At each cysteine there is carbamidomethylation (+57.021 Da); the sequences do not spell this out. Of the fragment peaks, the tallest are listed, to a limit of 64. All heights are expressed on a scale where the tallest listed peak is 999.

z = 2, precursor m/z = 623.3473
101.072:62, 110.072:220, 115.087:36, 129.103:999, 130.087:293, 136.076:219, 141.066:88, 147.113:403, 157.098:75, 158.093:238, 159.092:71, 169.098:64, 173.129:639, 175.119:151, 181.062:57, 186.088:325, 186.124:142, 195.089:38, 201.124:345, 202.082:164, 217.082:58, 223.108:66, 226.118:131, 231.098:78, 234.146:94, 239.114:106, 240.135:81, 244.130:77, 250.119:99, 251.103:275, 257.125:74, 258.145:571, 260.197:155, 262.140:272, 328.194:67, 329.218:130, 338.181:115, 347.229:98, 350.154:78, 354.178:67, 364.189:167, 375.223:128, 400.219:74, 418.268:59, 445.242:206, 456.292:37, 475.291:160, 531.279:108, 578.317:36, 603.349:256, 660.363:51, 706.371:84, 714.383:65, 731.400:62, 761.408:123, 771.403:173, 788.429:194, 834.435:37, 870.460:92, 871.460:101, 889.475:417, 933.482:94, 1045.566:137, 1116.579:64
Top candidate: SLGVTGQGAGASLK, probability 90%
Calculated monoisotopic mass: 1244.6725 Da; Precursor error: +6.1 ppm; Matched intensity: 62%; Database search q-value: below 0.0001; Protein match: Fatty acid synthase subunit alpha (cel-1, V5IMT9); Organism: Neurospora crassa
Matched peaks: 101.072 [immonium Q] | 129.103 [y1-H2O] | 130.087 [y1-NH3] | 147.113 [y1] | 157.098 [internal GV] | 158.093 [internal GQ-CO] | 173.129 [a2] | 186.088 [internal GQ] | 201.124 [b2] | 240.135 [b3-H2O] | 257.125 [internal QGA] | 258.145 [b3] | 260.197 [y2] | 329.218 [y3-H2O] | 347.229 [y3] | 418.268 [y4] | 445.242 [y10²⁺] | 475.291 [y5] | 603.349 [y7] | 714.383 [y8-NH3] | 731.400 [y8] | 771.403 [b9] | 788.429 [y9] | 871.460 [y10-H2O] | 889.475 [y10] | 1045.566 [y12]

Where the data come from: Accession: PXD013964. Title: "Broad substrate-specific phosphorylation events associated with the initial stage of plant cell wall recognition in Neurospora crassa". The sample under study is from Neurospora crassa. Sample details: strain: FGSC 2489; genotype: wild type; medium: Vogel's salts, pre-grown on 2% sucrose; treatment: cellobiose; dose: 0.5%; time: 2 minute. Cleaved with trypsin. Which instrument? Q Exactive.